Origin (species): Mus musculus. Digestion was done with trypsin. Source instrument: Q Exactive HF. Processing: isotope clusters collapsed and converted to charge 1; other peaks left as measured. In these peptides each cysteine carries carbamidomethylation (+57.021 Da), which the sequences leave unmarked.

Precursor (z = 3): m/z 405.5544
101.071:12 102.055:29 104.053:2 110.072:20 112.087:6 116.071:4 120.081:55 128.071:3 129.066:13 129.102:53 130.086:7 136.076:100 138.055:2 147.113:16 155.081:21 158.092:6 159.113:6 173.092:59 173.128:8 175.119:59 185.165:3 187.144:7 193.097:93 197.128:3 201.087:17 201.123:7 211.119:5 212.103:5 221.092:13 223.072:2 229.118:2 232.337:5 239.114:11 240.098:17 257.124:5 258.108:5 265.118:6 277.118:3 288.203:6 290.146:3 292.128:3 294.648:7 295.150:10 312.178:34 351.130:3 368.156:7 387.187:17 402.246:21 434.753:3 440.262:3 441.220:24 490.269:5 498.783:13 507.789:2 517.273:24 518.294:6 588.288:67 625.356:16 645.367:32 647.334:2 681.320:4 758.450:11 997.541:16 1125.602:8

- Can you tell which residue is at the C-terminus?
  Arginine, i.e. R.

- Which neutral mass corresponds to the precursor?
  It comes to 1213.641 Da, via (m/z − 1.00728) × 3.

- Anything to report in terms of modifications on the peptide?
  Modifications to report: none.

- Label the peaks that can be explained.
  m/z 101.071: Imm-Q
m/z 102.055: Imm-E
m/z 112.087: Imm-R-NH3
m/z 158.092: y1-NH3
m/z 173.092: a2
m/z 175.119: y1
m/z 201.087: b2
m/z 288.203: y2
m/z 402.246: y3
m/z 434.753: y7-H2O++
m/z 498.783: y8-H2O++
m/z 507.789: y8++
m/z 517.273: y4
m/z 645.367: y5
m/z 758.450: y6
m/z 997.541: y8-NH3
m/z 1125.602: y9-H2O

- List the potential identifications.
  AEQQIKDNLR (confident, 99%)

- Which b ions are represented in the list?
  b2.

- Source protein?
  Nuclear receptor coactivator 4 (Ncoa4, Q5U4H9), residues 37 to 46.

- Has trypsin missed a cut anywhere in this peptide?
  Missed cleavage count: 1; located after K6.

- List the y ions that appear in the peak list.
  y1, y2, y3, y4, y5, y6 and y8.